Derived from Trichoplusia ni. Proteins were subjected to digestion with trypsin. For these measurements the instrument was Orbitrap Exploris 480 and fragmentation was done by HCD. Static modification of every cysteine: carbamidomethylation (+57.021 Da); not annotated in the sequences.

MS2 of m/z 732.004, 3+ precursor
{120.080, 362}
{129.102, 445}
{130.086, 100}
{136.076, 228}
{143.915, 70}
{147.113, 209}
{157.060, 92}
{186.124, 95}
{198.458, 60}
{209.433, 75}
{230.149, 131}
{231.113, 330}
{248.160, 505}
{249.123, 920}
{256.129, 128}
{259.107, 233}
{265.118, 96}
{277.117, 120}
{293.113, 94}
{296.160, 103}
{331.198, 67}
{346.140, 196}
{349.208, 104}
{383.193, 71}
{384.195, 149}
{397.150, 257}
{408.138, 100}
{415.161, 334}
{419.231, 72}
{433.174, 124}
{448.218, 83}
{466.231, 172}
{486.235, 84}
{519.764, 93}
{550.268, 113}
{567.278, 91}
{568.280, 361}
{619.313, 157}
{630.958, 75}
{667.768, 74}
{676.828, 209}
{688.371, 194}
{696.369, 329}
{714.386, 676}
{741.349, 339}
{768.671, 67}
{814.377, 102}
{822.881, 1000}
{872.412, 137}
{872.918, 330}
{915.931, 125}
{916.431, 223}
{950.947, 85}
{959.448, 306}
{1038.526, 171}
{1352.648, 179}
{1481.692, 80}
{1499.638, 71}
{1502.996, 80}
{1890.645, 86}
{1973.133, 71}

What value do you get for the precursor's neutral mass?
By the relation M = (m/z − 1.00728) × 3, M is 2192.990 Da.

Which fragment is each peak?
| m/z | ion |
|---|---|
| 822.881 | y14^2 |
| 249.123 | a2 |
| 248.160 | y2 |
| 129.102 | y1-H2O |
| 120.080 | imm. F |
| 741.349 | y13^2 |
| 959.448 | y17^2 |
| 259.107 | b2-H2O |
| 136.076 | imm. Y |
| 916.431 | y16^2+i |
| 147.113 | y1 |
| 676.828 | y12^2 |
| 346.140 | b3-H2O |
| 1352.648 | y12 |
| 466.231 | y4 |
| 1038.526 | y9 |
| 619.313 | y11^2 |
| 872.412 | y15^2 |
| 230.149 | y2-H2O |
| 915.931 | y16^2 |
| 433.174 | b4-H2O |
| 277.117 | b2 |
| 130.086 | y1-NH3 |
| 408.138 | internal-YED |
| 265.118 | internal-YE-CO |
| 293.113 | internal-YE |
| 519.764 | y9^2 |
| 448.218 | y4-H2O |
| 1481.692 | y13 |

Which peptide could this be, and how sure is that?
EFSSVYEDAQSERLSSMTK, 99%